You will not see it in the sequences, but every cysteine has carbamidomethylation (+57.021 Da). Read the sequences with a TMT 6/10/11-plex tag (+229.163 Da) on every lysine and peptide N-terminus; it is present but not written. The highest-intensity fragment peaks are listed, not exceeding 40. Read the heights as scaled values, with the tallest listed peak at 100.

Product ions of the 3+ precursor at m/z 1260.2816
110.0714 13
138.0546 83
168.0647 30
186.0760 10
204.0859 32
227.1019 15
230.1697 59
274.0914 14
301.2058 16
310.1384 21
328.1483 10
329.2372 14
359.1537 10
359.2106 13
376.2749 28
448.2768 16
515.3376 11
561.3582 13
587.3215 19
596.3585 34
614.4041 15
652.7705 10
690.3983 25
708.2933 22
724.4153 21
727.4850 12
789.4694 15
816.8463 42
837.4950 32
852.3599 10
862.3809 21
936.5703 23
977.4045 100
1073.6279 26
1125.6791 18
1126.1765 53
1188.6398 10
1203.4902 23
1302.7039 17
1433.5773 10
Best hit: ELDCDDPETEQAALVAVDYINN[Deamidated]HVLQGYK
Match confidence: probable, 95%
Other possibilities: none found
Calculated monoisotopic mass: 3777.8449 Da
Backbone bonds with an ion: 14 of 28
Taxon: Felis catus
Observed mass: 3777.823 Da
Order not shown by the fragments: L2-D3, C4-D5, P7-E8, T9-E10, Q11-I20, G27-Y28
Peak labels: b6 at 977.40, whole tag at 230.17, y3 at 596.36, y5 at 837.50, y1 at 376.27, y7 at 1073.63, y6 at 936.57, b8 at 1203.49, int PET-H2O at 310.14, b5 at 862.38, y4 at 724.42, b3 at 587.32, y9 at 1302.70, int PE at 227.10, immonium H at 110.07, b1 at 359.21, int TEQ at 359.15, y8 at 1188.64, int PET at 328.15, b10 at 1433.58

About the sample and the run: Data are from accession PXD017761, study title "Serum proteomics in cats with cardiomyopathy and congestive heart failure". Species sampled: Felis catus. Recorded for this sample: material: serum. Proteins were proteolysed with trypsin. Recorded on Q Exactive.